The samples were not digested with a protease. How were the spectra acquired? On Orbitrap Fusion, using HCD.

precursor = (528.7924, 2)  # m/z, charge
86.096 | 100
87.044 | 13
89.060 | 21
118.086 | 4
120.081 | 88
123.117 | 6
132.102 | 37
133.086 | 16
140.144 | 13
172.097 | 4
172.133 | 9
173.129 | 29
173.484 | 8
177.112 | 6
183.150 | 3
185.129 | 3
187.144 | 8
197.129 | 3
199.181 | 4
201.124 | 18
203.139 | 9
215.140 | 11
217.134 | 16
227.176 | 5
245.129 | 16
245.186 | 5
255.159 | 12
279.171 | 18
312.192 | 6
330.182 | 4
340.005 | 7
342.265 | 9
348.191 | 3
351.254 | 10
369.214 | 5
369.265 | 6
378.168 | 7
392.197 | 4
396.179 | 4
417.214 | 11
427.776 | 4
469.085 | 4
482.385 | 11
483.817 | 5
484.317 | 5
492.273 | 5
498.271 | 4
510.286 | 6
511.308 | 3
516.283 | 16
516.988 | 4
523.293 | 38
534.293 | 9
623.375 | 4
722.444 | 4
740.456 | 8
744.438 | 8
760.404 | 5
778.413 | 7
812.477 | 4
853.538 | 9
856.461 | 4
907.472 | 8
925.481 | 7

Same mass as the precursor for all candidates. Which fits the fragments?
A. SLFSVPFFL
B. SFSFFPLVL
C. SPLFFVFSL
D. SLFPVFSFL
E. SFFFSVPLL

Chosen: A (SLFSVPFFL). Matches (b and y ions) = 9 for A, 2 for B, 2 for C, 7 for D and 3 for E.

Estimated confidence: confident
Ions assigned: 86.096 = imm L/I, 120.081 = imm F, 132.102 = y1, 173.129 = a2, 197.129 = internal-VP, 201.124 = b2, 217.134 = internal-PF-28, 245.129 = internal-PF, 279.171 = y2, 330.182 = b3-18, 348.191 = b3, 392.197 = internal-PFF, 417.214 = b4-18, 516.283 = b5-18, 523.293 = y4, 534.293 = b5, 760.404 = b7-18, 778.413 = b7, 856.461 = y7, 907.472 = b8-18, 925.481 = b8